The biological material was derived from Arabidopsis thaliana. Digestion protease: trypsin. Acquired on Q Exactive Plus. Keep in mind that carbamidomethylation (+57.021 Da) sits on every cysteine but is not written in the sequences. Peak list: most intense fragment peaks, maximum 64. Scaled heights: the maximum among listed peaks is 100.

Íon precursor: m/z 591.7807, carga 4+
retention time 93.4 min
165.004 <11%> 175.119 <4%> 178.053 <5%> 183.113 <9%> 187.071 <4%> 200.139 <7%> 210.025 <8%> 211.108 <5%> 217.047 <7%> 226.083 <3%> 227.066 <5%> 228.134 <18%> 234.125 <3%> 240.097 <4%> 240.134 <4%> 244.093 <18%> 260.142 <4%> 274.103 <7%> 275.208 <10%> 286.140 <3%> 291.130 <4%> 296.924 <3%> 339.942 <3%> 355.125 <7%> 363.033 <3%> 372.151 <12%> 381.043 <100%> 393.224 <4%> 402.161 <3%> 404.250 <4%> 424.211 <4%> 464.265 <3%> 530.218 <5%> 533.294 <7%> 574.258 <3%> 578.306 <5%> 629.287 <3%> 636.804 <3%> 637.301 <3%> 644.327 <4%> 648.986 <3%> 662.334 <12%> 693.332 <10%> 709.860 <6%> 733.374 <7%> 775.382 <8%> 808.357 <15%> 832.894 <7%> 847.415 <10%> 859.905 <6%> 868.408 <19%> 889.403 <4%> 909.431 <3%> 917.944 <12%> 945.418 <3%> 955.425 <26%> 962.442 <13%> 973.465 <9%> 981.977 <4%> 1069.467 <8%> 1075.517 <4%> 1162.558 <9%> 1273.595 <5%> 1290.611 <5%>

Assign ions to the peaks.
275.208 y2 +KK, 404.250 y3 +E, 533.294 y4 +E, 662.334 y5 +E, 733.374 y6 +A, 847.415 y7 +N, 424.211 y7++, 962.442 y8 +D, 1075.517 y9 +L, 1162.558 y10 +S, 1290.611 y11 +Q, 709.860 y12++ +K, 775.382 y13++ +M, 832.894 y14++ +D, 868.408 y15++ +A, 917.944 y16++ +V, 981.977 y17++ +Q, 274.103 b3 +SAD, 402.161 b4 +Q, 530.218 b5 +Q, 629.287 b6 +V, 644.327 y5-H2O, 945.418 y8-NH3, 1273.595 y11-NH3, 636.804 y11-H2O++, 637.301 y11-NH3++, 859.905 y15-NH3++, 909.431 y16-NH3++, 973.465 y17-NH3++, 286.140 internal-VAD, 372.151 internal-DQQ

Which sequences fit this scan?
1) SADQQVADMKQSLDNAEEEKK [99%]

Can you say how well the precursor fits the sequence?
The deviation from the calculated m/z of 591.7800 is +1.1 ppm.

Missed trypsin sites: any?
n = 2; after K10 and K20.

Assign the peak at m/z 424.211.
The ion at m/z 424.211 is y7++, corresponding to the last 7 residues (NAEEEKK), charge 2+.